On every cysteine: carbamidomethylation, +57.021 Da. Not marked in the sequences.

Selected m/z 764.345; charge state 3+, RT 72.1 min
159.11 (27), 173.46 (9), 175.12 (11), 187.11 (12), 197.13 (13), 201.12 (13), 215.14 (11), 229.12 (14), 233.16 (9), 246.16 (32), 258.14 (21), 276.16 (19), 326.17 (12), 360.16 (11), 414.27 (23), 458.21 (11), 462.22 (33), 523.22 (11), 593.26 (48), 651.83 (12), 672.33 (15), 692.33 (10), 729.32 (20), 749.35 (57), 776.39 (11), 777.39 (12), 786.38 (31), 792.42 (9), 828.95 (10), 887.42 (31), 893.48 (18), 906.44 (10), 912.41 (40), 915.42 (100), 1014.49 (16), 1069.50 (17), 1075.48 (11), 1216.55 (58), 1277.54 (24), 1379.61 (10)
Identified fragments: y2 +EK = 276.16, y4 +GE = 462.22, y5 +M = 593.26, y6 +V = 692.33, y7 +G = 749.35, y8 +Y = 912.41, y9 +Y = 1075.48, y11 +SD = 1277.54, b2 +SV = 187.11, b3 +A = 258.14, b6 +REE = 672.33, b7 +N = 786.38, b8 +E = 915.42, b8²⁺ = 458.21, b9 +V = 1014.49, b11 +SD = 1216.55, b12 +Y = 1379.61, a2 = 159.11, a8 = 887.42, EV-CO internal = 201.12, EV internal = 229.12
Candidate: SVAREENEVSDYYGVMGEEK (99%)
Molecular formula: C96H147N25O38S
Explained intensity: 70%
Cleavages seen: 13 of 19
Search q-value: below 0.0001
Order not shown by the fragments: S1-V2, R4-E6, S10-D11, G17-E18, E19-K20

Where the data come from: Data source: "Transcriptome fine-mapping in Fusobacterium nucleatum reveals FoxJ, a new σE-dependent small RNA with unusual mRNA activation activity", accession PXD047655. Source species: Fusobacterium nucleatum subsp. nucleatum ATCC 23726. The sample: strain: ATCC 23726; material: cells; genome: NZ_CP028109.1. The protease used was trypsin. Which instrument and fragmentation? Orbitrap Fusion and HCD.